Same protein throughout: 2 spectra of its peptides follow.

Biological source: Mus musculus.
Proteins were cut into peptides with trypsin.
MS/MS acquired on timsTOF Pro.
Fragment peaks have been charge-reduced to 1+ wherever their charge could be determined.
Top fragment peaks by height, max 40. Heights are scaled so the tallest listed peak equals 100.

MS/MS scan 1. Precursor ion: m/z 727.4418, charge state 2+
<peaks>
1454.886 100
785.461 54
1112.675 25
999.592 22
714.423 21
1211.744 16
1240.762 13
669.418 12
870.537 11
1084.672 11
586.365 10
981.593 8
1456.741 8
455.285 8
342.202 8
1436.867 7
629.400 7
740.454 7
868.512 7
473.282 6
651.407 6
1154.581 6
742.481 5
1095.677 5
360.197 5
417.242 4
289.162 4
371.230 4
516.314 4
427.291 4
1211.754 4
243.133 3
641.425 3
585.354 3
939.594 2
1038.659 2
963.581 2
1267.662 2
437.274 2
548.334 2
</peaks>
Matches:
  EIVLK[+86.0368]AQILAGGR (90%)
Peak identities: 785.461 y8; 1112.675 y10; 999.592 y9; 714.423 y7; 1211.744 y11; 669.418 b5; 586.365 y6; 981.593 b8; 455.285 b4; 342.202 b3; 740.454 b6; 868.512 b7; 473.282 y5; 651.407 b5-H2O; 360.197 y4; 289.162 y3; 427.291 a4; 243.133 b2; 641.425 a5; 963.581 b8-H2O; 437.274 b4-H2O

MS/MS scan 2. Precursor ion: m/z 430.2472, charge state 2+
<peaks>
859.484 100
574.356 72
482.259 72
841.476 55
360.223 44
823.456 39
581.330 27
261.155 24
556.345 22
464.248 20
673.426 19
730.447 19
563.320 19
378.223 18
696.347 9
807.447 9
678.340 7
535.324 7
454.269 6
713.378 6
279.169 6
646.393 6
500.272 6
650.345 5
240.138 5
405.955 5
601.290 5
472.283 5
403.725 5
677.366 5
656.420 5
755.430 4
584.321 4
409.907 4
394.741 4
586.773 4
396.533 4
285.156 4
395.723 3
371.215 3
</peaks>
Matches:
  EGVK[+86.0368]VNK (90%)
Peak identities: 859.484 parent; 574.356 y4; 482.259 b4-H2O; 360.223 y3; 581.330 b5-H2O; 261.155 y2; 556.345 y4-H2O; 673.426 y5; 730.447 y6; 696.347 b6-NH3; 713.378 b6; 279.169 y4-NH3++; 500.272 b4

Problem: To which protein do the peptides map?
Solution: Succinate--CoA ligase [GDP-forming] subunit beta, mitochondrial (Suclg2, Q9Z2I8).

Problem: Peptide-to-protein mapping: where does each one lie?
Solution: EIVLKAQILAGGR (80-92), EGVKVNK (134-140).

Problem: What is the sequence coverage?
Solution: 20 of the 433 residues, or 5%.